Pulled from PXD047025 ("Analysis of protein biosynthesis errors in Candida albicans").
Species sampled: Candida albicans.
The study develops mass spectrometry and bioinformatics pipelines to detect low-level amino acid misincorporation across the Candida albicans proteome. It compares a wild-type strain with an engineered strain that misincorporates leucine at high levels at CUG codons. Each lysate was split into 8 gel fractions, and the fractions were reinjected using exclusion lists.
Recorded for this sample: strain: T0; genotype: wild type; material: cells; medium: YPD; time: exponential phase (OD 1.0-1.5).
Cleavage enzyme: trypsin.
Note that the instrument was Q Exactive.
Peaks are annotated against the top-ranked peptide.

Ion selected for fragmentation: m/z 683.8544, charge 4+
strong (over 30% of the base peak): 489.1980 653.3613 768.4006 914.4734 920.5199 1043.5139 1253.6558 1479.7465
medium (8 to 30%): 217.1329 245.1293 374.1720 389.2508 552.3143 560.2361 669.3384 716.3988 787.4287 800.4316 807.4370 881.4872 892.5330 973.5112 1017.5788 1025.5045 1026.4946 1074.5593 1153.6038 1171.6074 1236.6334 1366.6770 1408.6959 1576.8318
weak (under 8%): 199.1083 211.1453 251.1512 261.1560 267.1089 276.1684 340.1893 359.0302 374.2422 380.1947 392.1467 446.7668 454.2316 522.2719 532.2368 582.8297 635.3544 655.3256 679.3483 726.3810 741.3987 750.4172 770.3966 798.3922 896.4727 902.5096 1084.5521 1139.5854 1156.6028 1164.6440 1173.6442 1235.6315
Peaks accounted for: int(IP) = 211.1453; int(PF-CO) = 217.1329; int(PF) = 245.1293; int(EH) = 267.1089; y2 = 276.1684; int(PIE) = 340.1893; int(PFE) = 374.1720; y3 = 389.2508; int(FED) = 392.1467; int(PIEN) = 454.2316; int(PFED) = 489.1980; y4 = 552.3143; int(PFEDA) = 560.2361; b10^2 = 582.8297; y5-H2O = 635.3544; y5 = 653.3613; prec-H2O^4 = 679.3483; b6 = 750.4172; y6 = 800.4316; b7 = 807.4370; a8 = 892.5330; y7-H2O = 896.4727; b8-H2O = 902.5096; y7 = 914.4734; b8 = 920.5199; b9 = 1017.5788; y8-H2O = 1025.5045; y8-NH3 = 1026.4946; y8 = 1043.5139; y9-NH3 = 1139.5854; y9 = 1156.6028; b10 = 1164.6440; y10-H2O = 1235.6315; y10-NH3 = 1236.6334; y10 = 1253.6558; b12 = 1408.6959; b13 = 1479.7465
Suggested sequence: KLEHELGIPFEDAPIENFTYLTR (high, 99%)
Mods: none; Calculated monoisotopic mass: 2731.3857 Da; Matched intensity: 69%; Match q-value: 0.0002; Protein match: Isopentenyl-diphosphate delta-isomerase (IDI1, A0A1D8PLI2); Position in protein: 166-188; Observed mass: 2731.388 Da
Further peaks fit a co-eluting peptide: IHEAAFVLPTWADQVLNK/3 at m/z 684.70, with b2 = 251.1512; y2 = 261.1560; y3 = 374.2422; b3 = 380.1947; b5 = 522.2719; b6 = 669.3384; y6 = 716.3988; b7 = 768.4006; y7 = 787.4287; b8 = 881.4872; y8 = 973.5112; y9 = 1074.5593; y10 = 1171.6074